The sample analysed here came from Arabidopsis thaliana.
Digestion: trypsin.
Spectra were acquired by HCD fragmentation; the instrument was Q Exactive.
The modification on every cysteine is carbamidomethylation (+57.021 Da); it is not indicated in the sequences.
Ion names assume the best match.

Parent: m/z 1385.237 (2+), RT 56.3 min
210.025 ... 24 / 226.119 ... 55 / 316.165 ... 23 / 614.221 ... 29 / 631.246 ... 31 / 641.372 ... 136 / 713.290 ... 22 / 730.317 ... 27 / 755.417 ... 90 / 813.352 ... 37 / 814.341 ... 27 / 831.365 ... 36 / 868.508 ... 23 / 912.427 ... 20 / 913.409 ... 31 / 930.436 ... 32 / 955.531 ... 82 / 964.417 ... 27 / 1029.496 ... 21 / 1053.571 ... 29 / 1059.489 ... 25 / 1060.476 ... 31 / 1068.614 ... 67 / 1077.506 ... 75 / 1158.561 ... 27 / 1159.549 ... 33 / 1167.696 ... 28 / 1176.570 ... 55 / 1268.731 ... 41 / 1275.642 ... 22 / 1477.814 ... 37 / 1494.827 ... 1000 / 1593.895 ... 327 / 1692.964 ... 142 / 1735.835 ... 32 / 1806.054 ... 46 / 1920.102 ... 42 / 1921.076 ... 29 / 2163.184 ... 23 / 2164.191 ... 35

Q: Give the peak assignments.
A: 641.372 y5+ | 755.417 y6+ +N | 868.508 y7+ +L | 955.531 y8+ +S | 1068.614 y9+ +L | 1167.696 y10+ +V | 1268.731 y11+ +T | 1494.827 y13+ +PE | 1593.895 y14+ +V | 1692.964 y15+ +V | 1806.054 y16+ +L | 1920.102 y17+ +N | 1053.571 y19++ +GE | 2163.184 y20+ +G | 964.417 b9+ | 1077.506 b10+ +L | 1176.570 b11+ +V | 1275.642 b12+ +V | 1477.814 y13-NH3+ | 316.165 b3-H2O+ | 1059.489 b10-H2O+ | 1060.476 b10-NH3+ | 1158.561 b11-H2O+ | 1159.549 b11-NH3+ | 226.119 internal PQ | 2164.191 y20+ 13C

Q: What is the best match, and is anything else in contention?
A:
1. FVSLCGGENLVVPETVLSLNPQQLR, 0.99

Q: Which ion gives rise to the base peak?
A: m/z 1494.827 is assigned as y13+, that is, the last 13 residues (PETVLSLNPQQLR), charge 1+.

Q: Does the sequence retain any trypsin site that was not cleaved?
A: None were missed.

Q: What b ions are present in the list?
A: b9, b10, b11 and b12.